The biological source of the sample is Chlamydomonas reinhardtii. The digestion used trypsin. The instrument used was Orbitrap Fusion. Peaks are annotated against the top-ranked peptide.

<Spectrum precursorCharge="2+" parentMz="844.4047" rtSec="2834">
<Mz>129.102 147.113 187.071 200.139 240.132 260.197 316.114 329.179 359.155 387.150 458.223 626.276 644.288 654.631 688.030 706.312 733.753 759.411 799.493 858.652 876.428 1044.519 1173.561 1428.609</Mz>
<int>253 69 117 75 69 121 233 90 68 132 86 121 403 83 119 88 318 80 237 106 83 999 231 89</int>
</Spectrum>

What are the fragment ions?
129.102 y1-H2O+, 147.113 y1+, 187.071 b2+, 200.139 int. AK, 240.132 int. PAA, 260.197 y2+, 316.114 b3+, 329.179 int. EAK, 359.155 a4+, 387.150 b4+, 458.223 int. EEAK, 626.276 b6-H2O+, 644.288 b6+, 876.428 y8+, 1044.519 y10+, 1173.561 y11+, 1428.609 b14+

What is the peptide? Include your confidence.
GEEAKEPAAVTDDDIK - 99%